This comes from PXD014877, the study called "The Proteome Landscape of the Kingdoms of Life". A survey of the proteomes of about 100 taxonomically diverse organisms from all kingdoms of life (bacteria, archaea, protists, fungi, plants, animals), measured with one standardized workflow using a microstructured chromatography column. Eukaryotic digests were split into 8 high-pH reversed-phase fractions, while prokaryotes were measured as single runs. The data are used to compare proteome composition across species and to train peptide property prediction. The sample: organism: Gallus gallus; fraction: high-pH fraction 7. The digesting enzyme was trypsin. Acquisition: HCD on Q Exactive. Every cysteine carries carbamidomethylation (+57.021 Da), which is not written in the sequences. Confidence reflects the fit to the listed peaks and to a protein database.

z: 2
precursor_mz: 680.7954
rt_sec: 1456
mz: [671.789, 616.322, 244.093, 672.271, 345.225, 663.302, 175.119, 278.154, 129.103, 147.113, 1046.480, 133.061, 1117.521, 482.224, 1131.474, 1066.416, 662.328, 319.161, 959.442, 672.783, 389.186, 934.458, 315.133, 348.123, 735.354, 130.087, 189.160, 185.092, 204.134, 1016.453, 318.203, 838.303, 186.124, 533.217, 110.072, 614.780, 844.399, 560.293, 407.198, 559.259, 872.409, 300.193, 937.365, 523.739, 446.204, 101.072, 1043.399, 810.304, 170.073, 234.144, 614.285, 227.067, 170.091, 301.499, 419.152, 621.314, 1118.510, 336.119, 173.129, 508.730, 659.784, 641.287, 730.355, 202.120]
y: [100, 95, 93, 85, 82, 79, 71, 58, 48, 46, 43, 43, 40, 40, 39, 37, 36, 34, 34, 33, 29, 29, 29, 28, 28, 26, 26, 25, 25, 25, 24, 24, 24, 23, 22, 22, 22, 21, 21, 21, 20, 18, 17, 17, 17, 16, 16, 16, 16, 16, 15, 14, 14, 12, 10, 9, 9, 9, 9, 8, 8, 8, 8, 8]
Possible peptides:
#1 QTDGDNSHVEMK 99%
Modified residues: none
Elemental formula: C53H85N17O23S
Theoretical neutral mass: 1359.5725 Da
Protein match: Transferrin receptor protein 1 (TFRC, Q90997)
Location: 27-38
Protein's organism: Gallus gallus
Observed mass: 1359.576 Da
Order not fixed by the main ion series: Q1-T2, S7-V9
Peak identities: [(101.072, "a1"), (110.072, "Imm-H"), (129.103, "y1-H2O"), (130.087, "y1-NH3"), (147.113, "y1"), (202.120, "a2"), (278.154, "y2"), (389.186, "y3-H2O"), (407.198, "y3"), (419.152, "b8-H2O²⁺"), (508.730, "y9²⁺"), (533.217, "b10-H2O²⁺"), (671.789, "prec-H2O²⁺"), (672.271, "prec-NH3²⁺"), (730.355, "y6"), (838.303, "b8-NH3"), (844.399, "y7"), (937.365, "b9-NH3"), (959.442, "y8"), (1016.453, "y9"), (1066.416, "b10-NH3"), (1131.474, "y10")]